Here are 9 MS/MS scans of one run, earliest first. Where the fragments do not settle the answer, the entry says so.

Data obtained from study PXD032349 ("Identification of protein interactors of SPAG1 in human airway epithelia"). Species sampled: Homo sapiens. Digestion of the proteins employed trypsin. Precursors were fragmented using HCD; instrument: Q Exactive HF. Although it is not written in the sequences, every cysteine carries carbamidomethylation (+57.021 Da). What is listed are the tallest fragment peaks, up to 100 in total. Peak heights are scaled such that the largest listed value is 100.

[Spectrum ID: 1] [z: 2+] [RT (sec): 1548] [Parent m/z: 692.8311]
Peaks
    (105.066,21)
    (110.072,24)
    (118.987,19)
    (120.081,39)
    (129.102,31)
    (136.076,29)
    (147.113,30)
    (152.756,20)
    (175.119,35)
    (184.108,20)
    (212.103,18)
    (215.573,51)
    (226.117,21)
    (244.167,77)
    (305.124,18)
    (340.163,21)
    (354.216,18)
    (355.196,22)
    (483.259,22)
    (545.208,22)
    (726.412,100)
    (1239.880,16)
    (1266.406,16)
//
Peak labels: 129.102 = y1-H2O, 147.113 = y1, 184.108 = a2, 212.103 = b2, 226.117 = int(PQ), 244.167 = y2, 340.163 = b3, 354.216 = y3-H2O, 355.196 = y3-NH3, 483.259 = int(PGSLQ), 726.412 = y7
Hits:
1) NPQM(ox)GDPGSLQPK	high

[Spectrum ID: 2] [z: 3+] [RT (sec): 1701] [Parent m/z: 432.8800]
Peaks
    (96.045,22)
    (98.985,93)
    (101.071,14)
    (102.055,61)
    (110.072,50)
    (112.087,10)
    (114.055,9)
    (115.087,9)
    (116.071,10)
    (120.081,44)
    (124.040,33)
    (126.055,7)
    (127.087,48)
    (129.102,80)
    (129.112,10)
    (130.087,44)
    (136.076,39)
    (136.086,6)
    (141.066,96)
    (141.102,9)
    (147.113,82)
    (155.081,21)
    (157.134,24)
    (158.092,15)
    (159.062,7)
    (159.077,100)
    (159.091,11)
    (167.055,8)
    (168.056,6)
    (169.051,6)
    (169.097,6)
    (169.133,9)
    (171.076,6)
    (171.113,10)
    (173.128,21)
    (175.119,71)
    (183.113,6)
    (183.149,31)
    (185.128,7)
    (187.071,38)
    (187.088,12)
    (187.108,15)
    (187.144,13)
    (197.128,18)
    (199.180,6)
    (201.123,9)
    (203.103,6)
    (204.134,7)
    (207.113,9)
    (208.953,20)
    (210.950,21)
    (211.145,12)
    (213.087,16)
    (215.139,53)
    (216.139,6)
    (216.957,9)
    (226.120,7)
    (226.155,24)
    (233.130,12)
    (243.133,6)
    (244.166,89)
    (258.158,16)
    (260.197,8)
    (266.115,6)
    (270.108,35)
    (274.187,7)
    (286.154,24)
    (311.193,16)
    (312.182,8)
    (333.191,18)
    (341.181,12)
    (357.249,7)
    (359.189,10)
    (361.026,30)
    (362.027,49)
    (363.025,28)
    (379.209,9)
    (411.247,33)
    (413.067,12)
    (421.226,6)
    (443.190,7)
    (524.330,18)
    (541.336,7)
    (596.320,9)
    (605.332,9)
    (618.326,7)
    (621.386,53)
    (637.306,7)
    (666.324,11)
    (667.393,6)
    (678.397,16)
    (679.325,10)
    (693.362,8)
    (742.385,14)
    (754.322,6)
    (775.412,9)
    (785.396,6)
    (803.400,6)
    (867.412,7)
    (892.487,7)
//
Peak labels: 102.055 = Imm-E, 110.072 = Imm-H, 129.102 = y1-H2O, 130.087 = y1-NH3, 147.113 = y1, 159.077 = a2, 187.071 = b2, 226.155 = y2-H2O, 244.166 = y2, 270.108 = int(GPD), 357.249 = y3, 541.336 = y5-CH4SO, 605.332 = y5, 678.397 = y6-CH4SO, 742.385 = y6, 892.487 = y8-CH4SO
Hits:
1) GEGPDVHM(ox)TLPK	very high

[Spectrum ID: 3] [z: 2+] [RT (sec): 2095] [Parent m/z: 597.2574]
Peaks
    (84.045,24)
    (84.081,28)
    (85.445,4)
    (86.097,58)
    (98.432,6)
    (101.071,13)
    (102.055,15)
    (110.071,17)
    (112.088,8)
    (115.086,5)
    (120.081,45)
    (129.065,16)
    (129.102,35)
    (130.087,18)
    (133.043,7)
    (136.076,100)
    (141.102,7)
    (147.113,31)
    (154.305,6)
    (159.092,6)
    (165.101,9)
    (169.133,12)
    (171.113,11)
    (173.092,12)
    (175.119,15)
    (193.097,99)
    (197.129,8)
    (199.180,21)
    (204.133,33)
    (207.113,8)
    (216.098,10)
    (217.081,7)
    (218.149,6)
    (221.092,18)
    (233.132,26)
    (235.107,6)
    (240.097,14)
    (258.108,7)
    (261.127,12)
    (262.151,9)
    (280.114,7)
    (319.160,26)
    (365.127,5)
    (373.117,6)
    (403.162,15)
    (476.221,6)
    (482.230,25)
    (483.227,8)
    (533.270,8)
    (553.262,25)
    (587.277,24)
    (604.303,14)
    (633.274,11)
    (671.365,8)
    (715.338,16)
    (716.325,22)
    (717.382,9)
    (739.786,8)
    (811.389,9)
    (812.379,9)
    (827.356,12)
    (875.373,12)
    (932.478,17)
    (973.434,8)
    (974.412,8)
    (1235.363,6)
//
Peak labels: 84.045 = Imm-E-H2O, 84.081 = Imm-K-NH3, 101.071 = Imm-Q, 102.055 = Imm-E, 129.102 = y1-H2O, 130.087 = y1-NH3, 136.076 = Imm-Y, 147.113 = y1, 193.097 = a2, 204.133 = y2, 221.092 = b2, 319.160 = y3, 482.230 = y4, 553.262 = y5, 716.325 = y6, 827.356 = y7-NH3, 875.373 = b7, 973.434 = y8
Hits:
1) GYEQYAYDGK	very high

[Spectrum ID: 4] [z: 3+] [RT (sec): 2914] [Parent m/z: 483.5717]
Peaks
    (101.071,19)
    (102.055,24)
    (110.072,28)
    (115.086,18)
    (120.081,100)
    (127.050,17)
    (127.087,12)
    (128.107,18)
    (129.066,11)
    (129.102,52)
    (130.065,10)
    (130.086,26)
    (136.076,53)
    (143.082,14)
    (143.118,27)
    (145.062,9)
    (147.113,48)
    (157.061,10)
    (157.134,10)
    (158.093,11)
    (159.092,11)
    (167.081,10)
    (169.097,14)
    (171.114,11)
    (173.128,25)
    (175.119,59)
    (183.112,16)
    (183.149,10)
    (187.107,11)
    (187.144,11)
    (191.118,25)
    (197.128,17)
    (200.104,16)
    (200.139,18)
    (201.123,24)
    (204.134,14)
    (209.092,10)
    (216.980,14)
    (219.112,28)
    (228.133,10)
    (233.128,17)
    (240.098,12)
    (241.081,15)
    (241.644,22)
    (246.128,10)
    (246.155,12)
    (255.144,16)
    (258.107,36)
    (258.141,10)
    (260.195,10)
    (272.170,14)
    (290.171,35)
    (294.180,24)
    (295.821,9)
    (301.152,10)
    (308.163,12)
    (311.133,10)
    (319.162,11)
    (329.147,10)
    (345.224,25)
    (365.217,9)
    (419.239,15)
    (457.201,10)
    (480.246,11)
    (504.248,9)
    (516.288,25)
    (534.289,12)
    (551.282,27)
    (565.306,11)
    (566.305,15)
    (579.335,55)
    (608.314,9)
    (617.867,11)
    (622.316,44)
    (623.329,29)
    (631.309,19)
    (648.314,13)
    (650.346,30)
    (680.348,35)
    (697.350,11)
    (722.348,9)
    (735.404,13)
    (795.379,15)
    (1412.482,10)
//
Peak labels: 101.071 = Imm-Q, 102.055 = Imm-E, 120.081 = Imm-F, 129.102 = y1-H2O, 130.086 = y1-NH3, 147.113 = y1, 183.112 = y3²⁺, 200.104 = b2, 258.107 = int(AAD), 294.180 = y2, 311.133 = b3-NH3, 329.147 = int(AADA), 365.217 = y3, 457.201 = b4, 480.246 = y4, 551.282 = y5, 622.316 = y6, 735.404 = y7
Hits:
1) AQQEQELAADAFK	very high

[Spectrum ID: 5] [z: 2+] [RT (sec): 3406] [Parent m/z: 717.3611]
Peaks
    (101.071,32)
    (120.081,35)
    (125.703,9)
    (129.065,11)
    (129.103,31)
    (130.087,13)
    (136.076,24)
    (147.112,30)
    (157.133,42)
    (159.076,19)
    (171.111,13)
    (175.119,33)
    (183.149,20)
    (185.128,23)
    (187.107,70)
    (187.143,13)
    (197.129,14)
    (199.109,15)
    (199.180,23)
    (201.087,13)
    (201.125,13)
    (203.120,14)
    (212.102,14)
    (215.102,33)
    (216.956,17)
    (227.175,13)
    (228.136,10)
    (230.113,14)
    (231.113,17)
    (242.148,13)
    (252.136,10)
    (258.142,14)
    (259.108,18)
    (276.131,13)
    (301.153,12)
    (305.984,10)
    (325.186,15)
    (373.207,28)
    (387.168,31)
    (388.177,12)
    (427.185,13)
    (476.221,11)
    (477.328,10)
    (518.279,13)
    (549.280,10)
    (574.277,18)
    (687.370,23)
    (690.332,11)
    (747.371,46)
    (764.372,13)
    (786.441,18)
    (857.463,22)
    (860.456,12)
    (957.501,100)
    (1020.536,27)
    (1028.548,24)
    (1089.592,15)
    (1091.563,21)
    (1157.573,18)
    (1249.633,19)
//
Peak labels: no assignments
Hits: none found

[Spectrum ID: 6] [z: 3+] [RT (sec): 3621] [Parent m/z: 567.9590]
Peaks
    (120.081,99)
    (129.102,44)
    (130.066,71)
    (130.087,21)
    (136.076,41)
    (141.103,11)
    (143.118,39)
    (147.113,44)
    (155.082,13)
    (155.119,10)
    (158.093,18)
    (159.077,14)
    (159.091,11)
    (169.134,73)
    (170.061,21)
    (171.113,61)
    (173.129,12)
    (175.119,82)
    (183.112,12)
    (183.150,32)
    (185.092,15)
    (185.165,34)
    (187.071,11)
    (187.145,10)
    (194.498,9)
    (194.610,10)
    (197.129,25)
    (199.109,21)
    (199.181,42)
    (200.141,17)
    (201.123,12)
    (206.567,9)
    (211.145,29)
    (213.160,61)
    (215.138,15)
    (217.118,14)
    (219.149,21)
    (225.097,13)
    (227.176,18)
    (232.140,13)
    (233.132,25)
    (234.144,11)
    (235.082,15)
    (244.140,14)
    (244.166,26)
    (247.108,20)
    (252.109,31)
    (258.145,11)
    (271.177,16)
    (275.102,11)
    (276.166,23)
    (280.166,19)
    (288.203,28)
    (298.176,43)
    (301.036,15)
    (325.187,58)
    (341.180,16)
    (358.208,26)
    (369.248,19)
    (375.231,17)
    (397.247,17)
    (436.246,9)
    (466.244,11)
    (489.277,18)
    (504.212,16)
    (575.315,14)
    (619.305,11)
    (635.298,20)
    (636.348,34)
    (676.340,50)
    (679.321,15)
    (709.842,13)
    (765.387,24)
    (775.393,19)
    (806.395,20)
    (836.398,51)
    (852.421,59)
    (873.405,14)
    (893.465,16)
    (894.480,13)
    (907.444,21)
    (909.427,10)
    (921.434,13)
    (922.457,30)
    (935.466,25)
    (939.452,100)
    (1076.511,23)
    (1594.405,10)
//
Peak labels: 120.081 = Imm-F, 143.118 = a2, 158.093 = y1-NH3, 171.113 = b2, 175.119 = y1, 276.166 = y2, 358.208 = y3-NH3, 375.231 = y3, 489.277 = y4, 636.348 = y5, 709.842 = y12²⁺, 765.387 = y6, 852.421 = y7, 921.434 = y8-H2O, 939.452 = y8, 1076.511 = y9
Hits:
1) LGLLDNHSSEFNVTR	very high

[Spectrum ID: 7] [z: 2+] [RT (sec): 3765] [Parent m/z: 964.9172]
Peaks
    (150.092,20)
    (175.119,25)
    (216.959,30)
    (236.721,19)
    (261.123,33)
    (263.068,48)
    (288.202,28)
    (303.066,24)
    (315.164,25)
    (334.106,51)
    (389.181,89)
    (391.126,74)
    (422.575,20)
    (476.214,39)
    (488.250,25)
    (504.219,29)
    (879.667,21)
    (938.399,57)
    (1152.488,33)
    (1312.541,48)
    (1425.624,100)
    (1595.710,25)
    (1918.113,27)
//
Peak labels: 263.068 = b2, 334.106 = b3, 391.126 = b4, 476.214 = a5, 504.219 = b5, 938.399 = y7, 1152.488 = y9, 1312.541 = y10, 1425.624 = y11, 1595.710 = y13
Hits:
1) M(ox)DAGIICDVCTCELQK	high

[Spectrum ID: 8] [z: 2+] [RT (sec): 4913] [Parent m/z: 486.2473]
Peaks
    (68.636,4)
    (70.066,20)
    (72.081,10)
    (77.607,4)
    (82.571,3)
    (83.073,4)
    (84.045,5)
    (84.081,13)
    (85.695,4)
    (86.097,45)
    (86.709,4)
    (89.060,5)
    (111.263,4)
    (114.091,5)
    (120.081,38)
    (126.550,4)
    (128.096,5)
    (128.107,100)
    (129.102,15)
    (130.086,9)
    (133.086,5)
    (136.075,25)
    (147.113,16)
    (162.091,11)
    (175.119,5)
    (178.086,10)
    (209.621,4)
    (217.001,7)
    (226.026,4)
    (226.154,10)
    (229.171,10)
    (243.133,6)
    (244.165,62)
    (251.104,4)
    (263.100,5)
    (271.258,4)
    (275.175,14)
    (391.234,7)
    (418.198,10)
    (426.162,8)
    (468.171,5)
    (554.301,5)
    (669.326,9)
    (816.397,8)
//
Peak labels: no assignments
Hits: unknown

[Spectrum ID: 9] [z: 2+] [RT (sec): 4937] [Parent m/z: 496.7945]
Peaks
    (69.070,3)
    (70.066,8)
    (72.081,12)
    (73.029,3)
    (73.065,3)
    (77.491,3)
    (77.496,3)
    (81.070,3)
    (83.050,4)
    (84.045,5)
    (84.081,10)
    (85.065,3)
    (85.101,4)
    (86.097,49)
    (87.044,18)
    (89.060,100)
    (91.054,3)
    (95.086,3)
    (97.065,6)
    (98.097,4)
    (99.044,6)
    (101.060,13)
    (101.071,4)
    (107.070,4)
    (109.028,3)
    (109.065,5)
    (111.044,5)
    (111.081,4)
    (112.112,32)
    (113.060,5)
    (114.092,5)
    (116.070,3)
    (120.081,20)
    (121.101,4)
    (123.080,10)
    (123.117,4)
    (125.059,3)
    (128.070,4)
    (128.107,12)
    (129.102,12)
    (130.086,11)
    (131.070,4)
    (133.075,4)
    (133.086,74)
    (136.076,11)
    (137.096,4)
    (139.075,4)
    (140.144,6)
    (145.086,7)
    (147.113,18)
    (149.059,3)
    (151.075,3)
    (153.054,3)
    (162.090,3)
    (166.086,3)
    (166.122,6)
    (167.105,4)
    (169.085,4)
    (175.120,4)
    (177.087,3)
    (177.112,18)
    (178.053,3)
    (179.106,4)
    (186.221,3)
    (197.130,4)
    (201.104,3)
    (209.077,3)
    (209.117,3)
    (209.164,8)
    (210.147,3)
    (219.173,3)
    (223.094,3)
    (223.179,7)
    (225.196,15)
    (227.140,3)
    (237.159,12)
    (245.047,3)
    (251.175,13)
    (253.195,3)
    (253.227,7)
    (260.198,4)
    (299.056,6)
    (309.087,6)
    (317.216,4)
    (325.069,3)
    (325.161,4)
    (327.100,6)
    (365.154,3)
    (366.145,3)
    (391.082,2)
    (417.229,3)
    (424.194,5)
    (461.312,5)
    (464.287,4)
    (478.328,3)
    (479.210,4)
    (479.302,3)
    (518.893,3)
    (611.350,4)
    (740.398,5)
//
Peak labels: no assignments
Hits: no confident match